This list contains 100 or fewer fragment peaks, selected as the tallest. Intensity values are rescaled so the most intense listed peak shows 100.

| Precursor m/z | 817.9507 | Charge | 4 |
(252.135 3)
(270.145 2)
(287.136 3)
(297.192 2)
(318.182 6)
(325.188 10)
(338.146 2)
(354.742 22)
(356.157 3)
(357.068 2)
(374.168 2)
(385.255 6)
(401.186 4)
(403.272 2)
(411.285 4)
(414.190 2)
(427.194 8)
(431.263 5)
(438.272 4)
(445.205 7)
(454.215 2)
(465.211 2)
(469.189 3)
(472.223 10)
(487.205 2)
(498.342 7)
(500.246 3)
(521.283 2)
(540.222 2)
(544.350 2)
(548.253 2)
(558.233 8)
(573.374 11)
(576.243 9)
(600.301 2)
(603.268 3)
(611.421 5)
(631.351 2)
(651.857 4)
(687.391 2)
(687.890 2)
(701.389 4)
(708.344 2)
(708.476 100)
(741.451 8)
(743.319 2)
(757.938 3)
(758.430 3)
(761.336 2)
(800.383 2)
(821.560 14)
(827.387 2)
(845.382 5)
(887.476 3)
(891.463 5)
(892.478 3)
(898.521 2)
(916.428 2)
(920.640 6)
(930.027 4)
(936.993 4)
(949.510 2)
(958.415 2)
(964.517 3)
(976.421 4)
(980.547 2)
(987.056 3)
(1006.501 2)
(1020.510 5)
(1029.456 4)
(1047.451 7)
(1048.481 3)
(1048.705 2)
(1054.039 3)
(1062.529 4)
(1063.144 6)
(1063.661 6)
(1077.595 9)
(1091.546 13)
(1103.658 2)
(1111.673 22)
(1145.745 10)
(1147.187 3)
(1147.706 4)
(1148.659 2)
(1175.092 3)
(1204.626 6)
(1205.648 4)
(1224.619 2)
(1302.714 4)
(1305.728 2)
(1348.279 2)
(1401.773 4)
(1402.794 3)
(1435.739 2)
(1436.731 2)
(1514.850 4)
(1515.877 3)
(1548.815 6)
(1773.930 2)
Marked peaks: [(385.255, "y3+"), (498.342, "y4+"), (611.421, "y5+"), (708.476, "y6+"), (354.742, "y6++"), (821.560, "y7+"), (411.285, "y7++"), (920.640, "y8+"), (1048.705, "y9+"), (1145.745, "y10+"), (573.374, "y10++"), (1063.144, "y19++"), (1111.673, "y20++"), (741.451, "y20+++"), (1147.187, "y21++"), (898.521, "y25+++"), (287.136, "b4+"), (374.168, "b5+"), (445.205, "b6+"), (576.243, "b7+"), (845.382, "b10+"), (976.421, "b11+"), (1047.451, "b12+"), (1062.529, "b22++"), (1175.092, "b24++"), (1224.619, "b25++"), (356.157, "b5-H2O+"), (427.194, "b6-H2O+"), (558.233, "b7-H2O+"), (958.415, "b11-H2O+"), (1029.456, "b12-H2O+"), (548.253, "a7+"), (252.135, "PPG internal"), (270.145, "PTA internal"), (325.188, "PQV internal"), (401.186, "AMPT internal"), (438.272, "IPQV internal"), (472.223, "PTAMA internal")]
Best hit: GSAASAMPTAMAPPGLINKEDIPQVLPILPLR
Probability: 0.99
Close rivals: -
Error: +0.4 ppm
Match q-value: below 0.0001
Order not fixed by the main ion series: G1-A4, P8-A10, P14-I22, P30-R32

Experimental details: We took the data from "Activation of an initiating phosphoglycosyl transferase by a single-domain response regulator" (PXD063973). Sample organism: Myxococcus xanthus DK 1622. The study asks how the phosphorylated single-domain response regulator EpsW activates exopolysaccharide biosynthesis in Myxococcus xanthus. It compares whole-cell proteomes of an epsW deletion mutant and wild type, and uses MiniTurbo proximity labelling (mTurbo-EpsW versus an sfGFP-mTurbo control) in wild type, difE and difD difG mutant backgrounds to find EpsW interaction partners. Digestion protease: trypsin. Mass spectrometer Orbitrap Exploris 480, fragmentation HCD.